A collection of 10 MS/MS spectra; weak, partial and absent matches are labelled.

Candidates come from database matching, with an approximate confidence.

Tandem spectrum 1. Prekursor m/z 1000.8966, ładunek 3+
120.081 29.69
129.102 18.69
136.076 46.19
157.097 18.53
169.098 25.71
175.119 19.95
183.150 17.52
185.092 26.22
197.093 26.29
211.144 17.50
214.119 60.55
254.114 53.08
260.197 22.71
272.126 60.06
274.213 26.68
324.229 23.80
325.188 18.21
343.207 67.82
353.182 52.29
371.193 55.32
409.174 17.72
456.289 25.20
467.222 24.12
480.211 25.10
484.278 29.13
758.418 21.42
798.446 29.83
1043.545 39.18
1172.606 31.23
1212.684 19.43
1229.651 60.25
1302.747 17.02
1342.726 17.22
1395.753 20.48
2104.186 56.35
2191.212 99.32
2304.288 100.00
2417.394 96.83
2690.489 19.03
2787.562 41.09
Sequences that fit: none found

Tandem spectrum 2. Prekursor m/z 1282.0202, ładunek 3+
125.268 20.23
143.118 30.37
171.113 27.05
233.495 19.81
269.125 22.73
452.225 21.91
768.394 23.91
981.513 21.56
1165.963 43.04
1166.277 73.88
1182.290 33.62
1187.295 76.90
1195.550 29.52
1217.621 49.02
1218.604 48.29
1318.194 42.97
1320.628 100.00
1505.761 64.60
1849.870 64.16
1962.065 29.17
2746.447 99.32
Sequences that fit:
  GLLPGNGSLTSVLTVSTGVQPVFIGKPESIIM[Oxidation]EQAMR with an M+1 precursor, probability 40%
  GLLPGNGSLTSVLTVSTGVQPVFIGKPESIIMEQAM[Oxidation]R with an M+1 precursor, probability 10%
  GLLPGN[Deamidated]GSLTSVLTVSTGVQPVFIGKPESIIM[Oxidation]EQAMR, probability 5%
Peak labels, taking the likeliest candidate:
125.268 20.23 ?
143.118 30.37 a2
171.113 27.05 b2
233.495 19.81 ?
269.125 22.73 PGN internal
452.225 21.91 ?
768.394 23.91 ?
981.513 21.56 y17^2
1165.963 43.04 ?
1166.277 73.88 ?
1182.290 33.62 ?
1187.295 76.90 y34^3
1195.550 29.52 ?
1217.621 49.02 y22^2
1218.604 48.29 ?
1318.194 42.97 ?
1320.628 100.00 y11
1505.761 64.60 ?
1849.870 64.16 ?
1962.065 29.17 b21-NH3
2746.447 99.32 ?

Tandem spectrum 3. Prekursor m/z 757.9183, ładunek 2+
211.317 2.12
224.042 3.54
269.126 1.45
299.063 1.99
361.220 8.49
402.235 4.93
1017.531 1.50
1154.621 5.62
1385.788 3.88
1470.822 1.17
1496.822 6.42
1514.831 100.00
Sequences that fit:
  ERVIGQSGVLDTAR[Methyl], probability 35%
Peak labels:
211.317 2.12 ?
224.042 3.54 ?
269.126 1.45 b2-NH3
299.063 1.99 ?
361.220 8.49 y3
402.235 4.93 ?
1017.531 1.50 y10
1154.621 5.62 b11
1385.788 3.88 y13
1470.822 1.17 ?
1496.822 6.42 ?
1514.831 100.00 precursor

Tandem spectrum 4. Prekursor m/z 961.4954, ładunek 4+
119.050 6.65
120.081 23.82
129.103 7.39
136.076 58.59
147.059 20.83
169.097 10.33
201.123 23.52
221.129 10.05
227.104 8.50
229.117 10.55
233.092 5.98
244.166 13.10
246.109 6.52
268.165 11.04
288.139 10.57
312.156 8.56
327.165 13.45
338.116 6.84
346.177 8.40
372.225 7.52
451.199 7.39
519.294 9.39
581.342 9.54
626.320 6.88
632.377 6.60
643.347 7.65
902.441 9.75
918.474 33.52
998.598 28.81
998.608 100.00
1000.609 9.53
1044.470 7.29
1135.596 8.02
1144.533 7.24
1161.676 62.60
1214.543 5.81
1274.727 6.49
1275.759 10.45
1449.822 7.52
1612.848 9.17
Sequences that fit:
  SGTVLNAFQPELSNGSLMDIGVYC[+71.0371]IYPAVVLFGAPK with an M+1 precursor, probability 75%
  SGTVLNAFQPELSN[+0.9840]GSLMDIGVYC[+71.0371]IYPAVVLFGAPK, probability 10%
Either deamidation, or the instrument picked a heavier isotope.
Peak labels, taking the likeliest candidate:
119.050 6.65 ?
120.081 23.82 immonium F
129.103 7.39 y1-H2O
136.076 58.59 immonium Y
147.059 20.83 ?
169.097 10.33 PA internal
201.123 23.52 TV internal
221.129 10.05 ?
227.104 8.50 PE internal
229.117 10.55 DI internal
233.092 5.98 ?
244.166 13.10 y2
246.109 6.52 b3
268.165 11.04 PAV internal
288.139 10.57 C[+71.0371]I internal
312.156 8.56 ?
327.165 13.45 b4-H2O
338.116 6.84 YC[+71.0371] internal
346.177 8.40 ?
372.225 7.52 y4
451.199 7.39 YC[+71.0371]I internal
519.294 9.39 y5
581.342 9.54 y11^2
626.320 6.88 b7-NH3
632.377 6.60 y6
643.347 7.65 b7
902.441 9.75 ?
918.474 33.52 b9
998.598 28.81 ?
998.608 100.00 y10
1000.609 9.53 ?
1044.470 7.29 ?
1135.596 8.02 ?
1144.533 7.24 ?
1161.676 62.60 y11
1214.543 5.81 ?
1274.727 6.49 ?
1275.759 10.45 ?
1449.822 7.52 ?
1612.848 9.17 ?

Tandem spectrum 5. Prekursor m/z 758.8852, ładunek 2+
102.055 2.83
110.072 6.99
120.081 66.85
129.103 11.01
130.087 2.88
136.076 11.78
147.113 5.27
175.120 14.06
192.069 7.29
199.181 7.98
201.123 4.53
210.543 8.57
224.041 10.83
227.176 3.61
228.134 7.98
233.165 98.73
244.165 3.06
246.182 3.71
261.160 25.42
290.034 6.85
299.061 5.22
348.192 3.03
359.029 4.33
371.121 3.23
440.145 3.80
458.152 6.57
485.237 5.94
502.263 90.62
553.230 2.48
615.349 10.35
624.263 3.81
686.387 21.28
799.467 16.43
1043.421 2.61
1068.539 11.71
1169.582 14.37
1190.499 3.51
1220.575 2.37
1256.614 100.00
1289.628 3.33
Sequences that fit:
  FISTN[Ammonia-loss]GDIAIPTER, probability 70%
Peak labels:
102.055 2.83 immonium E
110.072 6.99 ?
120.081 66.85 immonium F
129.103 11.01 ?
130.087 2.88 ?
136.076 11.78 ?
147.113 5.27 ?
175.120 14.06 y1
192.069 7.29 ?
199.181 7.98 ?
201.123 4.53 IS internal
210.543 8.57 ?
224.041 10.83 ?
227.176 3.61 ?
228.134 7.98 ?
233.165 98.73 a2
244.165 3.06 ?
246.182 3.71 ?
261.160 25.42 b2
290.034 6.85 ?
299.061 5.22 ?
348.192 3.03 b3
359.029 4.33 ?
371.121 3.23 TN[Ammonia-loss]GD internal
440.145 3.80 ?
458.152 6.57 ?
485.237 5.94 y4-NH3
502.263 90.62 y4
553.230 2.48 ?
615.349 10.35 y5
624.263 3.81 ?
686.387 21.28 y6
799.467 16.43 y7
1043.421 2.61 ?
1068.539 11.71 y10
1169.582 14.37 y11
1190.499 3.51 ?
1220.575 2.37 ?
1256.614 100.00 y12
1289.628 3.33 ?

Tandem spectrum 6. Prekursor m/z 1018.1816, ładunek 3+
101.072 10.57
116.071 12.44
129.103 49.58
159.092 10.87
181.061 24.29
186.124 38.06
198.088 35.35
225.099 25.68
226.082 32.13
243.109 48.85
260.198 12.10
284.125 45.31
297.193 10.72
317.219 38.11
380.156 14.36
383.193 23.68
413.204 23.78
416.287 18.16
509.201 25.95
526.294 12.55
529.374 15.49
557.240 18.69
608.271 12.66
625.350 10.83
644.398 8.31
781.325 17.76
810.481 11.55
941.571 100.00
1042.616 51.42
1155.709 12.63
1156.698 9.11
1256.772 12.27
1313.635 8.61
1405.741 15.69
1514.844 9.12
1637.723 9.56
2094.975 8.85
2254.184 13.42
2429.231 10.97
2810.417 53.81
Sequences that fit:
  QNPGEVC[+71.0371]PAKWEEGGE[+14.0157]TLTPSLDLVGKI, probability 10%
  QNPGEVC[+71.0371]PAKWE[+14.0157]EGGETLTPSLDLVGKI, probability 10%
  QNPGEVC[+71.0371]PAKWEE[+14.0157]GGETLTPSLDLVGKI, probability 10%
Localization is not certain.
Peak labels, taking the likeliest candidate:
101.072 10.57 a1
116.071 12.44 ?
129.103 49.58 ?
159.092 10.87 immonium W
181.061 24.29 ?
186.124 38.06 GK internal
198.088 35.35 ?
225.099 25.68 b2-H2O
226.082 32.13 b2-NH3
243.109 48.85 b2
260.198 12.10 y2
284.125 45.31 PGE internal
297.193 10.72 PAK internal
317.219 38.11 y3
380.156 14.36 b4-NH3
383.193 23.68 PGEV internal
413.204 23.78 PSLD internal
416.287 18.16 y4
509.201 25.95 b5-NH3
526.294 12.55 ?
529.374 15.49 y5
557.240 18.69 PGEVC[+71.0371] internal
608.271 12.66 b6-NH3
625.350 10.83 ?
644.398 8.31 y6
781.325 17.76 b7-H2O
810.481 11.55 ?
941.571 100.00 y9
1042.616 51.42 y10
1155.709 12.63 y11
1156.698 9.11 ?
1256.772 12.27 ?
1313.635 8.61 ?
1405.741 15.69 y26^2
1514.844 9.12 ?
1637.723 9.56 ?
2094.975 8.85 b19-NH3
2254.184 13.42 y21
2429.231 10.97 ?
2810.417 53.81 y26

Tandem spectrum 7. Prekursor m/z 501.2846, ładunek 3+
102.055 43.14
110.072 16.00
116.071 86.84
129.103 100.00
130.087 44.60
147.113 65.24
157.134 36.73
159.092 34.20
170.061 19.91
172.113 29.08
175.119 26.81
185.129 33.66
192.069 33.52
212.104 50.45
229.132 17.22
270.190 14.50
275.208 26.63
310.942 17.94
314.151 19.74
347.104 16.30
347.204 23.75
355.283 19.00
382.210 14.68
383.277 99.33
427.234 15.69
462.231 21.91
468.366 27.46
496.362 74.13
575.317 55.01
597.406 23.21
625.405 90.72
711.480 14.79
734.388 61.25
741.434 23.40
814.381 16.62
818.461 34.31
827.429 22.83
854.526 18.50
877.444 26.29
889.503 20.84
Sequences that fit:
  RLLIEE[+14.0157]GC[+71.0371]DIKK, probability 40%
Peak labels:
102.055 43.14 immonium E
110.072 16.00 ?
116.071 86.84 ?
129.103 100.00 y1-H2O
130.087 44.60 y1-NH3
147.113 65.24 y1
157.134 36.73 ?
159.092 34.20 ?
170.061 19.91 ?
172.113 29.08 ?
175.119 26.81 ?
185.129 33.66 ?
192.069 33.52 ?
212.104 50.45 ?
229.132 17.22 ?
270.190 14.50 b2
275.208 26.63 y2
310.942 17.94 ?
314.151 19.74 ?
347.104 16.30 GC[+71.0371]D internal
347.204 23.75 ?
355.283 19.00 a3
382.210 14.68 ?
383.277 99.33 b3
427.234 15.69 ?
462.231 21.91 ?
468.366 27.46 a4
496.362 74.13 b4
575.317 55.01 ?
597.406 23.21 a5
625.405 90.72 b5
711.480 14.79 ?
734.388 61.25 y6
741.434 23.40 ?
814.381 16.62 ?
818.461 34.31 ?
827.429 22.83 ?
854.526 18.50 ?
877.444 26.29 y7
889.503 20.84 ?

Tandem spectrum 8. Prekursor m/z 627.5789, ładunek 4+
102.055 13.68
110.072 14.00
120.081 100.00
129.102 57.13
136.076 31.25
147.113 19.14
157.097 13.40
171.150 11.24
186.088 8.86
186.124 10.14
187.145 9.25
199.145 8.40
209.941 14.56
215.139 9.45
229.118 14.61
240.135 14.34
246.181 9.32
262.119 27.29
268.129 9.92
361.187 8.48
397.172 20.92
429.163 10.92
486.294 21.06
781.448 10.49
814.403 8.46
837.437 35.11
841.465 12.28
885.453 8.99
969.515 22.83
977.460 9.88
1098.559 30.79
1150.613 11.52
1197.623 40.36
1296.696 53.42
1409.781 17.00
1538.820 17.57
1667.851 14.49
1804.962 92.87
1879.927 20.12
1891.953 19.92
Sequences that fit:
  GVFNVVYGAHDVVN[Deamidated]GILEHPEIK, probability 55%
Peak labels:
102.055 13.68 immonium E
110.072 14.00 immonium H
120.081 100.00 immonium F
129.102 57.13 a2
136.076 31.25 immonium Y
147.113 19.14 y1
157.097 13.40 b2
171.150 11.24 ?
186.088 8.86 ?
186.124 10.14 ?
187.145 9.25 ?
199.145 8.40 ?
209.941 14.56 ?
215.139 9.45 ?
229.118 14.61 ?
240.135 14.34 ?
246.181 9.32 ?
262.119 27.29 ?
268.129 9.92 ?
361.187 8.48 VFN internal
397.172 20.92 ?
429.163 10.92 ?
486.294 21.06 y4
781.448 10.49 ?
814.403 8.46 ?
837.437 35.11 ?
841.465 12.28 ?
885.453 8.99 ?
969.515 22.83 ?
977.460 9.88 ?
1098.559 30.79 ?
1150.613 11.52 y10
1197.623 40.36 ?
1296.696 53.42 ?
1409.781 17.00 ?
1538.820 17.57 ?
1667.851 14.49 ?
1804.962 92.87 ?
1879.927 20.12 ?
1891.953 19.92 y17

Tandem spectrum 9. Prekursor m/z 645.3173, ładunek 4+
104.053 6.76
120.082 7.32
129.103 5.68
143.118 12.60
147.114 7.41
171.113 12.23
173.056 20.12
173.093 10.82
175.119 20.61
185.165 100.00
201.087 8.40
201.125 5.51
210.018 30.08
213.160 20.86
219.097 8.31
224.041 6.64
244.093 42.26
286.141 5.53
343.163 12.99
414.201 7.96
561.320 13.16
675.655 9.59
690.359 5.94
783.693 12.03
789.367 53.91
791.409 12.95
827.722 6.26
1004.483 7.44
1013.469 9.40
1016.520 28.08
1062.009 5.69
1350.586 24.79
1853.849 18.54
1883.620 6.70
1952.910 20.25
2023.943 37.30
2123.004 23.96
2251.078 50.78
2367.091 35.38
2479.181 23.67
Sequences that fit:
  VLDGAVAVLDAQSGVEPQTETVWR, carrying a calcium ion in place of two protons (+37.947 Da) at an undetermined site, probability 90%
Peak labels:
104.053 6.76 ?
120.082 7.32 ?
129.103 5.68 ?
143.118 12.60 AV-CO internal
147.114 7.41 ?
171.113 12.23 AV internal
173.056 20.12 DG internal
173.093 10.82 ?
175.119 20.61 y1
185.165 100.00 a2
201.087 8.40 ?
201.125 5.51 TV internal
210.018 30.08 ?
213.160 20.86 b2
219.097 8.31 ?
224.041 6.64 ?
244.093 42.26 DGA internal
286.141 5.53 LDG internal
343.163 12.99 DGAV internal
414.201 7.96 ?
561.320 13.16 y4
675.655 9.59 ?
690.359 5.94 y5
783.693 12.03 ?
789.367 53.91 ?
791.409 12.95 y6
827.722 6.26 ?
1004.483 7.44 ?
1013.469 9.40 ?
1016.520 28.08 y8
1062.009 5.69 y19^2
1350.586 24.79 ?
1853.849 18.54 y16
1883.620 6.70 ?
1952.910 20.25 y17
2023.943 37.30 y18
2123.004 23.96 y19
2251.078 50.78 y21
2367.091 35.38 ?
2479.181 23.67 y23

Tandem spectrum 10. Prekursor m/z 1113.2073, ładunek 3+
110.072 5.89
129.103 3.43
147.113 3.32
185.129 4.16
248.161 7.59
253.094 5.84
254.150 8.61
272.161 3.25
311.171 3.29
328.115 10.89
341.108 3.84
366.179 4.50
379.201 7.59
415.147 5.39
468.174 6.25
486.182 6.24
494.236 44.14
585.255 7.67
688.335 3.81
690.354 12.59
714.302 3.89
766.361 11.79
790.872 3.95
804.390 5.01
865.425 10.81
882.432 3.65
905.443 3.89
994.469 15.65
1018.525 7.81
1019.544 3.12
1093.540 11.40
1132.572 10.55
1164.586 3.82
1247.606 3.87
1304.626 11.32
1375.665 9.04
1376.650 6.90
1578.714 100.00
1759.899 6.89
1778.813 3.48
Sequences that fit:
  HDIQPVNTINN[+0.9840]GAIASIPDDSAVEVNC[+71.0371]VMTK, probability 90%
Peak labels:
110.072 5.89 immonium H
129.103 3.43 y1-H2O
147.113 3.32 y1
185.129 4.16 AI internal
248.161 7.59 y2
253.094 5.84 b2
254.150 8.61 IAS-H2O internal
272.161 3.25 IAS internal
311.171 3.29 PVN internal
328.115 10.89 PDD internal
341.108 3.84 ?
366.179 4.50 b3
379.201 7.59 y3
415.147 5.39 PDDS internal
468.174 6.25 ?
486.182 6.24 PDDSA internal
494.236 44.14 b4
585.255 7.67 PDDSAV internal
688.335 3.81 b13^2
690.354 12.59 b6
714.302 3.89 ?
766.361 11.79 y6
790.872 3.95 ?
804.390 5.01 b7
865.425 10.81 y7
882.432 3.65 ?
905.443 3.89 b8
994.469 15.65 y8
1018.525 7.81 b9
1019.544 3.12 ?
1093.540 11.40 y9
1132.572 10.55 b10
1164.586 3.82 y10
1247.606 3.87 b11
1304.626 11.32 b12
1375.665 9.04 b13
1376.650 6.90 ?
1578.714 100.00 y14
1759.899 6.89 b17
1778.813 3.48 y16

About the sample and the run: The sample was taken from Bacillus subtilis subsp. subtilis str. 168. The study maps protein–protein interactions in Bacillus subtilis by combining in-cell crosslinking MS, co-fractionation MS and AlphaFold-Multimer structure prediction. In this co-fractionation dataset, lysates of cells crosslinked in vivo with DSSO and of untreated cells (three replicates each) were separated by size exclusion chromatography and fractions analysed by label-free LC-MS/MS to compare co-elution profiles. The digesting enzyme was trypsin. Instrument: Q Exactive.